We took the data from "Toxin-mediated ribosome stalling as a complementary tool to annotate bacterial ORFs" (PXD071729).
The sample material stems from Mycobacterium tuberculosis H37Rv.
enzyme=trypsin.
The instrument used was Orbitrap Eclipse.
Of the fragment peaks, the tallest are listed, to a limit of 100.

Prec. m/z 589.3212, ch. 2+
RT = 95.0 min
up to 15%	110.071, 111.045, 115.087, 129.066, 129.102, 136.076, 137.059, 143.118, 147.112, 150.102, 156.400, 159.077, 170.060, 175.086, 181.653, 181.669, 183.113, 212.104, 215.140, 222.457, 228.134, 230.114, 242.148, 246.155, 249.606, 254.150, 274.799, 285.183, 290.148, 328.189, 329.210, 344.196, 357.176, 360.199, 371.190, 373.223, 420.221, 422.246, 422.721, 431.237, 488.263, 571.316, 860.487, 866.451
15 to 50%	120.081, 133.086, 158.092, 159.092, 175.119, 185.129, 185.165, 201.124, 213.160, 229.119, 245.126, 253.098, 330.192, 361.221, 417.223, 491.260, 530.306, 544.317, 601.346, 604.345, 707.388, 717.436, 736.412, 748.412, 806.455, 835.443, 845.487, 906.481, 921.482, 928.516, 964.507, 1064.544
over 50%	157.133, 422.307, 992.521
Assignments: 120.081 immonium F, 143.118 a2, 158.092 y1-NH3, 175.119 y1, 212.104 internal GTA-H2O, 230.114 internal GTA, 242.148 internal ALG, 246.155 y2, 254.150 b3-H2O, 360.199 y3, 417.223 y4, 530.306 y5, 601.346 y6, 748.412 y7, 835.443 y8, 906.481 y9, 1064.544 y11
Sequence: LGTASFALGNAR
Est. probability: 99%
Runners-up: none
Modifications: none
Molecular formula: C51H84N16O16
Calculated monoisotopic mass: 1176.6251 Da
Precursor mass error: +2.3 ppm
Matched intensity: 22%
Bond coverage: 10 of 11
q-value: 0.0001
Precursor neutral mass: 1176.628 Da
Probable co-eluting peptide: AIADVYLANAR (2+, m/z 588.82): 185.129 b2, 371.190 b4, 431.237 y4, 544.317 y5, 707.388 y6, 806.455 y7, 921.482 y8, 992.521 y9